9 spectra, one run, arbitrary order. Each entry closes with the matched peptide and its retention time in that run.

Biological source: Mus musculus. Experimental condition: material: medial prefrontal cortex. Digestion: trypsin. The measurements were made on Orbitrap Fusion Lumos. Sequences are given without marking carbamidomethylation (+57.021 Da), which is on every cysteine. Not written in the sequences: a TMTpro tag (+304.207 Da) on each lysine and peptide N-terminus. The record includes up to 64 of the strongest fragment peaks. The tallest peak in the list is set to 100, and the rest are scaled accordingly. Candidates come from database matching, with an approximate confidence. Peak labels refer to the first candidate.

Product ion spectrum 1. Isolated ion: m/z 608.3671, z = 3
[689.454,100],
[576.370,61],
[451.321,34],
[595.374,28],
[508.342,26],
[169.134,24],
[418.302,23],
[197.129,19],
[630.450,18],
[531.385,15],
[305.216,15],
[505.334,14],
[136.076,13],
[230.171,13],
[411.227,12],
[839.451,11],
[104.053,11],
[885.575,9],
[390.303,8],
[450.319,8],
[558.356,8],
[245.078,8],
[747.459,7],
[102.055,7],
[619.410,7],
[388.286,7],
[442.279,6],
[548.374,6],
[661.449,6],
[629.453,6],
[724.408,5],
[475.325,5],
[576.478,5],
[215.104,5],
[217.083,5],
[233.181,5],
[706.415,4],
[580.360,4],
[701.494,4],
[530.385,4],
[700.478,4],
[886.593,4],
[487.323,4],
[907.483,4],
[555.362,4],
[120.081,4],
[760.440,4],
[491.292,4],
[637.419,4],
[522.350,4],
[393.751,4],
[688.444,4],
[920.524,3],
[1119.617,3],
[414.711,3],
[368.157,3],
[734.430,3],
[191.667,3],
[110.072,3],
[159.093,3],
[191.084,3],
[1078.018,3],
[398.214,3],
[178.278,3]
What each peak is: 102.055 is imm E; 169.134 is int. PV-CO; 197.129 is int. PV; 215.104 is int. VD; 217.083 is int. ES; 245.078 is int. DE; 305.216 is whole tag; 390.303 is a1; 411.227 is int. PVVD; 418.302 is b1; 451.321 is y1; 487.323 is b2-H2O; 505.334 is b2; 508.342 is y2; 548.374 is a3; 558.356 is b3-H2O; 576.370 is b3; 595.374 is y3; 689.454 is b4; 706.415 is y4-H2O; 839.451 is y5; 885.575 is b6
Assignment: ISALPVVDESGK (prob. 99%)
Retention time: 42.4 min

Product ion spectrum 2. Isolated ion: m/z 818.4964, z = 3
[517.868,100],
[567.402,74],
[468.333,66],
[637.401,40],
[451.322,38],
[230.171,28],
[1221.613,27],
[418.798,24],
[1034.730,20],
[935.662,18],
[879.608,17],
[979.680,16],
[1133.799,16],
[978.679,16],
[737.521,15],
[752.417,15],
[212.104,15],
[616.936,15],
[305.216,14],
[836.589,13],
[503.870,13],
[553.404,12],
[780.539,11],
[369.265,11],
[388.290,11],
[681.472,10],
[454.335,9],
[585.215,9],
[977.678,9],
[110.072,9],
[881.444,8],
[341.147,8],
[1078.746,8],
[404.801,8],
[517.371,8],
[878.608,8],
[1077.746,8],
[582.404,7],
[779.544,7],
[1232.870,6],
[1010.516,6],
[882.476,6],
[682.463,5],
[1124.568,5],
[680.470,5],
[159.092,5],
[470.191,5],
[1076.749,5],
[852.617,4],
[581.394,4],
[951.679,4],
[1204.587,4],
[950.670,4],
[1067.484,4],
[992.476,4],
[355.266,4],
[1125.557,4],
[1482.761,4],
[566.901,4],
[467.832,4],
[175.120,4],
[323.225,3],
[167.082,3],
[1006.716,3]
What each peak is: 159.092 is imm W; 212.104 is int. PN; 305.216 is whole tag; 341.147 is int. PNE; 369.265 is b1++; 418.798 is b2++; 451.322 is y1; 468.333 is b3++; 470.191 is int. PNEE; 517.868 is b4++; 567.402 is b5++; 585.215 is int. PNEED; 616.936 is b6++; 637.401 is y2; 737.521 is b1; 836.589 is b2; 935.662 is b3; 1010.516 is y5; 1034.730 is b4; 1124.568 is y6; 1133.799 is b5; 1204.587 is y7-NH3; 1221.613 is y7; 1232.870 is b6
Assignment: KVVVVVPNEEDWK (prob. 99%)
Retention time: 41.7 min

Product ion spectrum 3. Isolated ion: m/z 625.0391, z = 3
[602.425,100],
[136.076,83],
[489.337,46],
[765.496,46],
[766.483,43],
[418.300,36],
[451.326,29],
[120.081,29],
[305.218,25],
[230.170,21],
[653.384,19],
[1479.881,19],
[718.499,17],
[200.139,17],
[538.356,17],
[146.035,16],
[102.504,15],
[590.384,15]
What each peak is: 136.076 is imm Y; 305.218 is whole tag; 418.300 is b1; 451.326 is y1; 489.337 is b2; 538.356 is y2; 602.425 is b3; 653.384 is y3; 765.496 is b4
Assignment: LALYLNLDDSK (prob. 99%)
Retention time: 52.7 min

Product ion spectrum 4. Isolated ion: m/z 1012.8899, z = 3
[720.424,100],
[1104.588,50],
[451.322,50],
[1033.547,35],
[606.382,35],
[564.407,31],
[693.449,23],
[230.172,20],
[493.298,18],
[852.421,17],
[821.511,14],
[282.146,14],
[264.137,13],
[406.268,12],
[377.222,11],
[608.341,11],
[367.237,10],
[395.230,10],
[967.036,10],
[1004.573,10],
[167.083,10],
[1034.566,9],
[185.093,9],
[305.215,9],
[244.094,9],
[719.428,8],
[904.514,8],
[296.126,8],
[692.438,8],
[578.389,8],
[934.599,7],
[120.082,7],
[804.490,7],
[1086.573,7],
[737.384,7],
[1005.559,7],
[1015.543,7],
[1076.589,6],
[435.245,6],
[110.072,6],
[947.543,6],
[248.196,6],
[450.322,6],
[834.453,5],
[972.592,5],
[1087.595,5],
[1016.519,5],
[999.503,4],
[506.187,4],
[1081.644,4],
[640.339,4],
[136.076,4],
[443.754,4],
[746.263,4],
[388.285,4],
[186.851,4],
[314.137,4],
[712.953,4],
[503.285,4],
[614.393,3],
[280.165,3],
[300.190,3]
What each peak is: 120.082 is imm F; 167.083 is int. PS-H2O; 185.093 is int. PS; 244.094 is int. NE; 264.137 is int. PPS-H2O; 282.146 is int. PPS; 296.126 is int. PSE-H2O; 305.215 is whole tag; 314.137 is int. PSE; 395.230 is int. PPSI; 406.268 is b1; 451.322 is y1; 493.298 is b2; 506.187 is int. NEDF; 564.407 is y2; 578.389 is a3; 606.382 is b3; 608.341 is int. PPSIVN; 693.449 is y3; 720.424 is b4; 804.490 is y4-NH3; 821.511 is y4; 904.514 is b6; 934.599 is y5; 967.036 is y14++; 1005.559 is a7; 1015.543 is b7-H2O; 1016.519 is b7-NH3; 1033.547 is b7; 1076.589 is a8; 1081.644 is y6; 1086.573 is b8-H2O; 1104.588 is b8
Assignment: TSINPSEAPPSIVNEDFLQELK (prob. 99%)
Retention time: 55.6 min

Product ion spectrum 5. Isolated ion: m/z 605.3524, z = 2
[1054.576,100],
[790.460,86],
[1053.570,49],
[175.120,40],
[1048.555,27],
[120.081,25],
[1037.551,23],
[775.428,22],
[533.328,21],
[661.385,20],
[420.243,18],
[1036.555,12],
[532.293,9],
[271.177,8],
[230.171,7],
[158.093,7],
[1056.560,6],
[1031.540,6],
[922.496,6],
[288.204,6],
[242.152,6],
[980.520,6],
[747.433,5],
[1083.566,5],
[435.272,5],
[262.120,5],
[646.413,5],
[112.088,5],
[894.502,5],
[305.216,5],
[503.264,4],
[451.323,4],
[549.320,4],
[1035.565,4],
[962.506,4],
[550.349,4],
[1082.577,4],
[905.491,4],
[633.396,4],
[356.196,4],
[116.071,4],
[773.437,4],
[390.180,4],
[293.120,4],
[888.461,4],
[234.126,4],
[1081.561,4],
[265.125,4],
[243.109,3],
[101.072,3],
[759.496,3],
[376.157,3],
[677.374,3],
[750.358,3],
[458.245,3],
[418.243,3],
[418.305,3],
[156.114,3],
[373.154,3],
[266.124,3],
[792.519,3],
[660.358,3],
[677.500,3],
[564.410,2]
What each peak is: 101.072 is imm Q; 112.088 is imm R-NH3; 120.081 is imm F; 158.093 is y1-NH3; 175.120 is y1; 234.126 is int. NF-CO; 242.152 is int. LQ; 243.109 is int. QN; 262.120 is int. NF; 271.177 is y2-NH3; 288.204 is y2; 305.216 is whole tag; 356.196 is int. LQN; 390.180 is int. QNF; 418.243 is y3-NH3; 420.243 is b1; 435.272 is y3; 503.264 is int. LQNF; 532.293 is y4-NH3; 533.328 is b2; 549.320 is y4; 633.396 is a3; 661.385 is b3; 677.374 is y5; 747.433 is a4; 773.437 is y6-NH3; 775.428 is b4; 790.460 is y6; 894.502 is a5; 922.496 is b5
Assignment: DLQNFLR (prob. 99%)
Retention time: 43.4 min

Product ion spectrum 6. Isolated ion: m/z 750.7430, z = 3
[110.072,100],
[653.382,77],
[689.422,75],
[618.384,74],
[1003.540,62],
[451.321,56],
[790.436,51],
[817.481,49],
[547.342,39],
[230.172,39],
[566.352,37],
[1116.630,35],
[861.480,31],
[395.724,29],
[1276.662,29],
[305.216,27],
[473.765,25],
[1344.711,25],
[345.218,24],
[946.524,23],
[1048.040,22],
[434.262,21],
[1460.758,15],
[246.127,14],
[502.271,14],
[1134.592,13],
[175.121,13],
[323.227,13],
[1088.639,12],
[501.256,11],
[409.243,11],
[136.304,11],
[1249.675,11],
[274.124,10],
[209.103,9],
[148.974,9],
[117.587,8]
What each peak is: 110.072 is imm H; 209.103 is int. AH; 246.127 is int. LC-CO; 274.124 is int. LC; 305.216 is whole tag; 395.724 is y4++; 434.262 is b1; 451.321 is y1; 547.342 is b2; 566.352 is y2; 618.384 is b3; 653.382 is y3; 689.422 is b4; 790.436 is y4; 817.481 is b5; 861.480 is y5; 946.524 is b6; 1003.540 is b7; 1088.639 is a8; 1116.630 is b8; 1134.592 is y7; 1276.662 is b9; 1460.758 is b11
Assignment: ELAAQEGLCIAHSDK (prob. 99%)
Retention time: 34.5 min

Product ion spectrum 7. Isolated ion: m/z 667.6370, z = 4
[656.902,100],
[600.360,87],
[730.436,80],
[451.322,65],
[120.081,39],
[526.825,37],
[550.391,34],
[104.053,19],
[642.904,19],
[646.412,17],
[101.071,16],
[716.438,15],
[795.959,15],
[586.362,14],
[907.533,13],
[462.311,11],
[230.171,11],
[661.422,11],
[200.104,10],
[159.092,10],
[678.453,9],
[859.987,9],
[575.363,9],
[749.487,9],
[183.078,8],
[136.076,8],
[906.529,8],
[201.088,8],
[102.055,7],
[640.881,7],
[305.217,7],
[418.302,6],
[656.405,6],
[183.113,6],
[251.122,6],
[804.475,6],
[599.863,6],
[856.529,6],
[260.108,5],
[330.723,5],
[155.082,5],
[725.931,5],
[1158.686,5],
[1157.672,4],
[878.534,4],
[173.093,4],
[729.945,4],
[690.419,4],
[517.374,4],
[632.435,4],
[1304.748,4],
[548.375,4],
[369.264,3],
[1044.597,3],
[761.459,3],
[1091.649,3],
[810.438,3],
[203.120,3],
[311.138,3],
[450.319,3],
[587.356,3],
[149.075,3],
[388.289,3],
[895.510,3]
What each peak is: 101.071 is imm Q; 102.055 is imm E; 104.053 is imm M; 120.081 is imm F; 159.092 is imm W; 173.093 is int. AE-CO; 183.078 is int. AE-H2O; 200.104 is int. QA; 201.088 is int. AE; 260.108 is int. MQ; 305.217 is whole tag; 369.264 is b1++; 451.322 is y1; 526.825 is b3++; 550.391 is y2; 600.360 is b4++; 656.902 is b5++; 661.422 is y3-NH3; 678.453 is y3; 730.436 is b6++; 749.487 is y4; 795.959 is b7++; 859.987 is b8++; 878.534 is y5; 895.510 is b9++
Assignment: KWEFIFMQAEAQVK (prob. 99%)
Retention time: 55.7 min

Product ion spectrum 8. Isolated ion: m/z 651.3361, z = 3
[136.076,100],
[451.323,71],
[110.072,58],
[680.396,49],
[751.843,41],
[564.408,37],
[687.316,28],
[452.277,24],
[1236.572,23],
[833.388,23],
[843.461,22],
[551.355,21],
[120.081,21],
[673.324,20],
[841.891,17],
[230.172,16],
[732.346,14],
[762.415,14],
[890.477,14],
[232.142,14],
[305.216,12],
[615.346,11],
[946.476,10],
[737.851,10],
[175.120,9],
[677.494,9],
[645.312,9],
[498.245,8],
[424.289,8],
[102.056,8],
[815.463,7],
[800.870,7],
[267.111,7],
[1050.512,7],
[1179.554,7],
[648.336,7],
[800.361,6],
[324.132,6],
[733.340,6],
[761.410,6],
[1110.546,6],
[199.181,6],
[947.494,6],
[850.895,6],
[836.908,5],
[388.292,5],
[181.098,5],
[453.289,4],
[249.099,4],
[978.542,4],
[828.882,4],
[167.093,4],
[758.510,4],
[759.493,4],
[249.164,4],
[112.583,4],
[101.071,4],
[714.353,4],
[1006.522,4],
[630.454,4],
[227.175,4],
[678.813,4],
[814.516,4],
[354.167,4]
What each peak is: 102.056 is imm E; 110.072 is imm H; 120.081 is imm F; 136.076 is imm Y; 175.120 is y1; 181.098 is y3++; 232.142 is y2; 249.099 is int. HE-H2O; 267.111 is int. HE; 305.216 is whole tag; 324.132 is int. HEG; 424.289 is a1; 498.245 is y4; 551.355 is b2; 645.312 is y5; 680.396 is b3; 732.346 is y6; 815.463 is a4; 833.388 is y7; 843.461 is b4; 946.476 is y8; 1006.522 is b5
Assignment: FVEYYLTSFHEGR (prob. 99%)
Retention time: 51.9 min

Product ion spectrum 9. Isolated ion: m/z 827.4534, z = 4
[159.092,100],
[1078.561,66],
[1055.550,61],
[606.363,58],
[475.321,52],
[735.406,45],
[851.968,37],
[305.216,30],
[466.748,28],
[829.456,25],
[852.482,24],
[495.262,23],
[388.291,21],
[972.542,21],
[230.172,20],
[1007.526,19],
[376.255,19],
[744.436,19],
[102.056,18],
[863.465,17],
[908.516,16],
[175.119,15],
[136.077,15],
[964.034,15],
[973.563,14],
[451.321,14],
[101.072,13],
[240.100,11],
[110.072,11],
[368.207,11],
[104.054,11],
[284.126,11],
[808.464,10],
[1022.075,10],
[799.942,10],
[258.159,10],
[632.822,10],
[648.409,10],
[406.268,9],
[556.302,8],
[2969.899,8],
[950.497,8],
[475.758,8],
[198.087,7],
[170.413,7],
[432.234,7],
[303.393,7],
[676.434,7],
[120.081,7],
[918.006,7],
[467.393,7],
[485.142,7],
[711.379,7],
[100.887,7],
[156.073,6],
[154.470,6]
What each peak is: 101.072 is imm Q; 102.056 is imm E; 104.054 is imm M; 159.092 is imm W; 175.119 is y1; 284.126 is int. PEG; 305.216 is whole tag; 376.255 is b1; 475.321 is b2; 606.363 is b3; 735.406 is b4; 744.436 is y10++; 799.942 is y11-NH3++; 808.464 is y11++; 829.456 is y7; 851.968 is y12++; 863.465 is b5; 908.516 is y13++; 950.497 is b6; 964.034 is y14-NH3++; 972.542 is y14++; 1007.526 is b7; 1022.075 is y15++; 1055.550 is y9; 1078.561 is b8
Assignment: AVMEQSGAWVQLSQKPEGINLQER (prob. 99%)
Retention time: 45.3 min